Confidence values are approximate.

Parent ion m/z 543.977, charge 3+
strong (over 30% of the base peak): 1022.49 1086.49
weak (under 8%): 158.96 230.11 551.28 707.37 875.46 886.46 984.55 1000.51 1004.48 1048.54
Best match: AVLTVGTLPAGVTSTSR (0.60); else other (0.40)
Ions assigned:
875.46  y9
551.28  y5
707.37  y7

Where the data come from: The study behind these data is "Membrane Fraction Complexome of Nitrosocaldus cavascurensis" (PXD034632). Biological source: Candidatus Nitrosocaldus cavascurensis. Conditions of this sample: material: cell membrane fraction; medium: freshwater medium with 1 mM ammonium chloride and 1 mM pyruvate; setting: bioreactor batch culture at 68 °C, pH 7.0; extract: n-dodecyl-beta-D-maltoside solubilized membrane proteins, blue-native PAGE gel bands. Peptides were generated by digestion with trypsin. The peptides were measured on Q Exactive HF. Where isotope peaks gave a fragment's charge, it was converted to its singly charged m/z.